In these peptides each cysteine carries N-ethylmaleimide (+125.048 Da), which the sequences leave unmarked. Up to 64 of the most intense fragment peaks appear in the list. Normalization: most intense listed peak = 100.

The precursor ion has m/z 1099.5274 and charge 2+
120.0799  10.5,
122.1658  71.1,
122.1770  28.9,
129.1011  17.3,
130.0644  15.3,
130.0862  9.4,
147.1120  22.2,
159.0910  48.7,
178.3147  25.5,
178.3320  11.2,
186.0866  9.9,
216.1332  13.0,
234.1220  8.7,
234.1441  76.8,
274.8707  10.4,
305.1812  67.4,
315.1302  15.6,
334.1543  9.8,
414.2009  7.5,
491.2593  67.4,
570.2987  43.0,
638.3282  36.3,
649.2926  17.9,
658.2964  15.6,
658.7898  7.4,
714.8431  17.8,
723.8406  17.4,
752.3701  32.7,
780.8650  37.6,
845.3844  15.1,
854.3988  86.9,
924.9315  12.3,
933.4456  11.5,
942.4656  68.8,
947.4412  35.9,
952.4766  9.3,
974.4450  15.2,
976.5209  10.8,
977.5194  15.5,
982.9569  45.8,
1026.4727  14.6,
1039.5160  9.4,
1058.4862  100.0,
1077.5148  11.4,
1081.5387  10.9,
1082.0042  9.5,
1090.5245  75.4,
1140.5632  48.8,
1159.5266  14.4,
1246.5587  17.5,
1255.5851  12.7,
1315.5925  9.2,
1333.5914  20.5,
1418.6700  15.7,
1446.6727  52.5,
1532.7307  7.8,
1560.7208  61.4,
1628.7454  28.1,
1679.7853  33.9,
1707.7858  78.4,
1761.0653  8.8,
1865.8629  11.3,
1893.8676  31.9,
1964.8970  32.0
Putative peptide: ANEVRPFEDTSSLNFWASK (99%)
Molecular formula: C98H144N26O32 | Explained intensity: 84% | Bonds covered: 15 of 18 | Protein: Ribosome production factor 2 homolog (FGENESH: predicted gene_7.414, A0A0K3CGS0) | Residues: 68-86 | Neutral mass: 2197.040 Da
Fragment assignments:
ion	m/z
Imm-F	120.0799
y1-H2O	129.1011
y1-NH3	130.0862
y1	147.1120
Imm-W	159.0910
b2	186.0866
y2-H2O	216.1332
y2	234.1441
y3	305.1812
b3	315.1302
internal FW	334.1543
b4	414.2009
y4	491.2593
b5	570.2987
y5	638.3282
b12-H2O(2+)	658.2964
b12-NH3(2+)	658.7898
b13-H2O(2+)	714.8431
b13(2+)	723.8406
y6	752.3701
b14(2+)	780.8650
b15-H2O(2+)	845.3844
b15(2+)	854.3988
y16(2+)	942.4656
b16(2+)	947.4412
y8	952.4766
b17-NH3(2+)	974.4450
b17(2+)	982.9569
b18(2+)	1026.4727
y9	1039.5160
b9	1058.4862
p-H2O(2+)	1090.5245
y10	1140.5632
b10	1159.5266
b11	1246.5587
y11	1255.5851
b12-H2O	1315.5925
b12	1333.5914
b13	1446.6727
a14	1532.7307
b14	1560.7208
y14	1628.7454
a15	1679.7853
b15	1707.7858
a16	1865.8629
b16	1893.8676
b17	1964.8970

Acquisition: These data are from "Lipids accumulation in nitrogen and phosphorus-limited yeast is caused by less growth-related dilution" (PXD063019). Species in the dataset: Yarrowia lipolytica and Rhodotorula toruloides. The sample: strain: IFO0880; material: cells; method: label-free data-dependent acquisition, Orbitrap Fusion Lumos. The digest was prepared with trypsin. Fragmentation used: HCD.